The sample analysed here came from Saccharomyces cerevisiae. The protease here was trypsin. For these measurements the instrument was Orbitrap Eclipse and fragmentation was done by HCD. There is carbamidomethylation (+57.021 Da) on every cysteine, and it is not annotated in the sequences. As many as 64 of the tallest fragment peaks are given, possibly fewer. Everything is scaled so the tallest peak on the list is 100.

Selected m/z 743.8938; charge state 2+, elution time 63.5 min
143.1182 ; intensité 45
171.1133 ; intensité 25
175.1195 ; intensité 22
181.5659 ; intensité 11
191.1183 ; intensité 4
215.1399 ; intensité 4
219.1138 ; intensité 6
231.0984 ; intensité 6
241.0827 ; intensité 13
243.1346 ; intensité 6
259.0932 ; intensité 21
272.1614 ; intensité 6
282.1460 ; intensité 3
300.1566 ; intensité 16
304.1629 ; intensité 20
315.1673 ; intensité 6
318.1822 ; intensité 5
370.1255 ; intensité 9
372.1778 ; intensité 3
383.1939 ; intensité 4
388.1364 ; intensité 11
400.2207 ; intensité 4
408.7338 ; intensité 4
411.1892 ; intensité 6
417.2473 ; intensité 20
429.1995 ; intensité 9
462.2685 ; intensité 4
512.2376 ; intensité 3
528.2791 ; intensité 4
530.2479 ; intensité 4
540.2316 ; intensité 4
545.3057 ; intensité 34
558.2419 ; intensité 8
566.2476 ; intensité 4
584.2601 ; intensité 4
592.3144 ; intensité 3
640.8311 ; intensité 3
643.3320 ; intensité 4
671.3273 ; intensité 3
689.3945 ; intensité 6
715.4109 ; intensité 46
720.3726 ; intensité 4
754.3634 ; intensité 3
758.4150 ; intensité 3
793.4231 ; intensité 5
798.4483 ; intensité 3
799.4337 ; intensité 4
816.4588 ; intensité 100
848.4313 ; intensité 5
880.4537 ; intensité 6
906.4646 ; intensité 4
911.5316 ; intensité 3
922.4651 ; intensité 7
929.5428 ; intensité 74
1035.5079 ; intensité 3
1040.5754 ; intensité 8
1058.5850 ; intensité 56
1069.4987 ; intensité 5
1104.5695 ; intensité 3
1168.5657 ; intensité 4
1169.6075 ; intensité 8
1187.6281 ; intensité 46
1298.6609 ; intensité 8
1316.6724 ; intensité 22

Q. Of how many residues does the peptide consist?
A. Residues: 12.

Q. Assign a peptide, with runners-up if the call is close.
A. GLEEELTK[Acetyl]QLER (confidence 99%)

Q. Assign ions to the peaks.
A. 175.1195 y1, 304.1629 y2, 417.2473 y3, 545.3057 y4, 715.4109 y5, 816.4588 y6, 408.7338 y6^2, 929.5428 y7, 1058.5850 y8, 1187.6281 y9, 1316.6724 y10, 171.1133 b2, 300.1566 b3, 429.1995 b4, 558.2419 b5, 671.3273 b6, 592.3144 b10^2, 400.2207 y3-17, 528.2791 y4-17, 798.4483 y6-18, 799.4337 y6-17, 911.5316 y7-18, 1040.5754 y8-18, 1298.6609 y10-18, 282.1460 b3-18, 411.1892 b4-18, 540.2316 b5-18, 754.3634 b7-18, 143.1182 a2, 272.1614 a3, 530.2479 a5, 643.3320 a6, 215.1399 internal LT, 231.0984 internal EE-28, 241.0827 internal EE-18, 243.1346 internal LE, 259.0932 internal EE, 370.1255 internal EEE-18, 372.1778 internal LEE, 388.1364 internal EEE

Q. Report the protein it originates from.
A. m7GpppX diphosphatase (DCS1, Q06151), residues 325 to 336.

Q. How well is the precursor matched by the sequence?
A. Taking 743.8910 as the calculated m/z, the error equals +3.7 ppm.

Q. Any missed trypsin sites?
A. Count: 0.

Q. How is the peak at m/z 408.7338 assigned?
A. m/z 408.7338 corresponds to y6^2, i.e. the last 6 residues (TKQLER), charge 2+.